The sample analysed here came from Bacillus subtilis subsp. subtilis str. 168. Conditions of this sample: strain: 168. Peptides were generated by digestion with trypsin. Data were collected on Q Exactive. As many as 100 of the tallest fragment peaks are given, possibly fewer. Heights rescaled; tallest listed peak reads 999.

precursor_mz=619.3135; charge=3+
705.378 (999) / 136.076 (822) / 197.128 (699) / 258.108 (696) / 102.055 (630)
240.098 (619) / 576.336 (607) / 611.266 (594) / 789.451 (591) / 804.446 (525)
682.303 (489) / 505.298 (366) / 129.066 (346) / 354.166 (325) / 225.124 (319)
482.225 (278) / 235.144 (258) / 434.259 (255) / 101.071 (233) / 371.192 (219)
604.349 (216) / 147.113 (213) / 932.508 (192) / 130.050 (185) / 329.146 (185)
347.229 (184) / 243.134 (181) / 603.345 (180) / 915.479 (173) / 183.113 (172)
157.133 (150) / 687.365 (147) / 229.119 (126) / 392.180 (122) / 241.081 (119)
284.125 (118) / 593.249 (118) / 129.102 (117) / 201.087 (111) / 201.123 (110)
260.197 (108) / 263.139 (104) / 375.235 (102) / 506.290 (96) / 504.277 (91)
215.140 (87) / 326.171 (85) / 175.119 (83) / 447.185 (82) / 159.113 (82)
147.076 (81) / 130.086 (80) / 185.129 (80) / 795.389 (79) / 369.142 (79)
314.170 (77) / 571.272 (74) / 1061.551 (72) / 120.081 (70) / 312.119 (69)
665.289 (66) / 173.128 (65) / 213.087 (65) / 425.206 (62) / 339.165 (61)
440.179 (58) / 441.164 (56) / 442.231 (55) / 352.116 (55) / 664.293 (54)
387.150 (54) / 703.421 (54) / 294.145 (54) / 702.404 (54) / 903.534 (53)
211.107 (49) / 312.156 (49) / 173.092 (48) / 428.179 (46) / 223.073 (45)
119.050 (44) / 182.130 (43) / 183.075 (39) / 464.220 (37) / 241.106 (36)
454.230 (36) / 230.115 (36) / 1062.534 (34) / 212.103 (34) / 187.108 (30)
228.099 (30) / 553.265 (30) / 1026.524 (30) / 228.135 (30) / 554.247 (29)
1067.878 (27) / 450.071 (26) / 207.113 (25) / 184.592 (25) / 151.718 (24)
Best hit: [-17.0265]-QLEQEALEQVEAASSLK, probability 0.99
PTMs: cyclisation to pyroglutamate on the N-terminus | Matched intensity: 68% | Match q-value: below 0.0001 | From protein: Phenylalanine--tRNA ligase alpha subunit (pheS, P17921) | Species: Bacillus subtilis | Neutral mass: 1854.919 Da
Fragment ions:
  705.38 y7
  197.13 a2
  258.11 int EQ
  102.06 Imm-E
  240.10 int EQ-H2O
  576.34 y6
  611.27 b5
  804.45 y8
  682.30 b6
  505.30 y5
  354.17 b3
  225.12 b2
  482.23 b4
  434.26 y4
  101.07 Imm-Q
  371.19 int LEQ
  147.11 y1
  932.51 y9
  329.15 int QEA
  347.23 y3
  243.13 int LE
  915.48 y9-NH3
  183.11 int SL-H2O
  157.13 int AL-CO
  687.37 y7-H2O
  229.12 int VE
  129.10 y1-H2O
  201.09 int EA
  201.12 int SL
  260.20 y2
  215.14 int LE-CO
  326.17 a3
  130.09 y1-NH3
  185.13 int AL
  795.39 b7
  369.14 int EQE-H2O
  314.17 int EAL
  1061.55 y10
  173.13 int SL-CO
  442.23 int QEAL
  664.29 b6-H2O
  387.15 int EQE
  211.11 int VE-H2O
  173.09 int EA-CO
  183.08 int EA-H2O
  454.23 a4
  230.12 int AAS
  212.10 int AAS-H2O
  228.14 int QV
  207.11 b2-H2O